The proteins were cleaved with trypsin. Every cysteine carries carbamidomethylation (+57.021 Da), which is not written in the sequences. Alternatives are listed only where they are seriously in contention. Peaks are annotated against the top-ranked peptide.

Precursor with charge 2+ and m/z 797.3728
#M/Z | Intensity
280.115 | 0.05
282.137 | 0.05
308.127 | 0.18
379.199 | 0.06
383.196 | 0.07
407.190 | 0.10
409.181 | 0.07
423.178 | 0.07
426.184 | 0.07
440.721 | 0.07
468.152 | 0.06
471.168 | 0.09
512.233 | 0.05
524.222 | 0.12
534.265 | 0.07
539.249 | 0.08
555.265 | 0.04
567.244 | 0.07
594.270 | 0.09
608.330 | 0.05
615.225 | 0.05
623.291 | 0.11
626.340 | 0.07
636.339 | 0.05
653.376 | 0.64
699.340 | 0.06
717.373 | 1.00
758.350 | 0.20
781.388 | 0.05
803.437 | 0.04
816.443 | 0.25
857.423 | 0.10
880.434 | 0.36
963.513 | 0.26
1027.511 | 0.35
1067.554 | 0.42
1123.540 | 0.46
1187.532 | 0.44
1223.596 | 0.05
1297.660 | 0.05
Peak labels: y5 at 717.373; y6 at 880.434; y6 2+ at 440.721; y7 at 1027.511; y8 at 1187.532; y8 2+ at 594.270; b3 at 308.127; b4 at 407.190; y5-CH4SO at 653.376; y8-CH4SO at 1123.540; a4 at 379.199; internal CFY at 471.168
Ranking:
* SGYVCFYPM(+15.99)NK(+56.03)R - long shot
Measured neutral mass: 1592.731 Da